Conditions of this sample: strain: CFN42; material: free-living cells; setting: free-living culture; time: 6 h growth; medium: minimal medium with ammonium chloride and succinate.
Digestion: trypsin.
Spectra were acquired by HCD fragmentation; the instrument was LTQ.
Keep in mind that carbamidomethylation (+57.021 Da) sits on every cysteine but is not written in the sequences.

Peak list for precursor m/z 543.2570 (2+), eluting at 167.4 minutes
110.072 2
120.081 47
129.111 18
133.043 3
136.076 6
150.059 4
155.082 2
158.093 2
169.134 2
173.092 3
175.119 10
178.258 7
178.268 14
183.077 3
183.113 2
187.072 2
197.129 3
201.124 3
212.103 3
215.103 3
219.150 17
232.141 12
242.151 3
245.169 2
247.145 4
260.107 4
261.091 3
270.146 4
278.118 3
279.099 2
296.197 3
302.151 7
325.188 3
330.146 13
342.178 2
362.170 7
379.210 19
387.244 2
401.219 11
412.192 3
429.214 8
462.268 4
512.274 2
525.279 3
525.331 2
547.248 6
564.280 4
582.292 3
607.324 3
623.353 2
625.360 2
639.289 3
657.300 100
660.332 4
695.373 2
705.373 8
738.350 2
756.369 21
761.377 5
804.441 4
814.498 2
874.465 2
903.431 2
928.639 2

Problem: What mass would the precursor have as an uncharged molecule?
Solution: Computed: 1084.499 Da. Method: (m/z − 1.00728) × 2.

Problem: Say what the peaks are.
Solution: 175.119 -> y(1) +R; 232.141 -> y(2) +G; 379.210 -> y(3) +F; 657.300 -> y(5) +DY; 756.369 -> y(6) +V; 903.431 -> y(7) +F; 183.077 -> b(2) +[-17.0265]-QA; 330.146 -> b(3) +F; 429.214 -> b(4) +V; 158.093 -> y(1)-NH3; 639.289 -> y(5)-H2O; 412.192 -> b(4)-NH3; 155.082 -> a(2); 302.151 -> a(3); 401.219 -> a(4); 215.103 -> VD internal; 219.150 -> FV-CO internal; 247.145 -> FV internal; 279.099 -> DY internal; 362.170 -> FVD internal; 120.081 -> imm. F; 136.076 -> imm. Y

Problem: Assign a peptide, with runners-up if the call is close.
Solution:
1. [-17.0265]-QAFVDYFGR: 0.99

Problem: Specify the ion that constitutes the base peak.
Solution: The ion y(5) accounts for m/z 657.300: the last 5 residues (DYFGR), charge 1+.